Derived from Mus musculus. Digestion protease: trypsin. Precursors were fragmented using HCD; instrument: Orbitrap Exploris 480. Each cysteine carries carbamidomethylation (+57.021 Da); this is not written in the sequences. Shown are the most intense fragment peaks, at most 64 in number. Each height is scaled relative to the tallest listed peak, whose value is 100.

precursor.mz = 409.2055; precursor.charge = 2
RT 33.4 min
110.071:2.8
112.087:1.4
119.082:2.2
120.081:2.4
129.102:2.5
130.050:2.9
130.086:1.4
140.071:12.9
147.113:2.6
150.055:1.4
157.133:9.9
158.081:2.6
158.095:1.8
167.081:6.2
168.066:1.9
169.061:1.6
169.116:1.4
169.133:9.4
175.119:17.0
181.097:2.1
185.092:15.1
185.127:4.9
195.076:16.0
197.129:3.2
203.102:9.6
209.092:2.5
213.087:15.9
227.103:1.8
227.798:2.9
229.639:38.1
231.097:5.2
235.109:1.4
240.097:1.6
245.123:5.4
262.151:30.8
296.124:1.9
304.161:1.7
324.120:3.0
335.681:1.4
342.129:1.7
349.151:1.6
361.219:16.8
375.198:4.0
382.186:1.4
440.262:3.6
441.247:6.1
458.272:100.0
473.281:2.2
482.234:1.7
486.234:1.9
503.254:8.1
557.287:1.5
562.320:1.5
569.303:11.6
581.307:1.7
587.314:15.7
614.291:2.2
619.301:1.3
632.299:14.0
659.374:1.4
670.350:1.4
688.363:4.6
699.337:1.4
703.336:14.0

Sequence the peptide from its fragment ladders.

Precursor (2+) at m/z 409.2055: neutral mass 816.396 Da.

From the C-terminus, the y series, with water plus one proton (19.018) as its origin:
y1 175.119: +156.101 = R
y2 262.151: +87.032 = S
y3 361.219: +99.068 = V
y4 458.272: +97.053 = P
y5 587.314: +129.042 = E
y6 688.363: +101.049 = T
Last y -> MH+ (whole peptide): 129.04 = E

matched_peptide = ETEPVSR; calculated_mass = 816.398 Da.

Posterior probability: 0.99
Peaks accounted for:
112.087 imm. R-17
158.095 y_1-17
169.133 int(PV-28)
175.119 y_1
197.129 int(PV)
203.102 a_2
209.092 int(EP-18)
213.087 b_2-18
227.103 int(EP)
229.639 y_4(2+)
231.097 b_2
245.123 y_2-17
262.151 y_2
335.681 y_6-18(2+)
342.129 b_3-18
361.219 y_3
440.262 y_4-18
441.247 y_4-17
458.272 y_4
569.303 y_5-18
587.314 y_5
670.350 y_6-18
688.363 y_6